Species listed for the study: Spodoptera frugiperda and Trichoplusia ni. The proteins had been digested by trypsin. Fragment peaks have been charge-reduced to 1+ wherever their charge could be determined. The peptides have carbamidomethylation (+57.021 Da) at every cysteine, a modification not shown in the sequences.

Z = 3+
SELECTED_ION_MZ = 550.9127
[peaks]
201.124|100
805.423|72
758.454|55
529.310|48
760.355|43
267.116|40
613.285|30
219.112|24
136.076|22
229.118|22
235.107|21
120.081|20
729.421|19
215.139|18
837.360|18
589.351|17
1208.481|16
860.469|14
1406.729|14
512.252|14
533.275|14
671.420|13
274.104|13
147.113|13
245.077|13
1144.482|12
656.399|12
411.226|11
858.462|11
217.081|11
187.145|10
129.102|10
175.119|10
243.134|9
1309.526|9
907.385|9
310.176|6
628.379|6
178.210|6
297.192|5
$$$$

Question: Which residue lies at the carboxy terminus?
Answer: Lysine (K)

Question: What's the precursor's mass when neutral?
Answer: The m/z less the proton mass (1.00728), all multiplied by 3, is 1649.716 Da.

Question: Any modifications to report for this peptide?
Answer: Yes. Modification list: oxidation on M8.

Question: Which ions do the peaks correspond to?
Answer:
m/z 120.08: imm F
m/z 129.10: y1-H2O
m/z 136.08: imm Y
m/z 147.11: y1
m/z 201.12: a2
m/z 229.12: b2
m/z 274.10: int(TGD)
m/z 310.18: y2
m/z 411.23: y3
m/z 613.29: y5
m/z 760.36: y6
m/z 907.39: y7
m/z 1144.48: y10-CH4SO
m/z 1208.48: y10
m/z 1309.53: y11

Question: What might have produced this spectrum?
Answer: DIITGDEM(ox)FSDTYK
Chance of being right: 99%
Other candidates: -

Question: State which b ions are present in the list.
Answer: b2.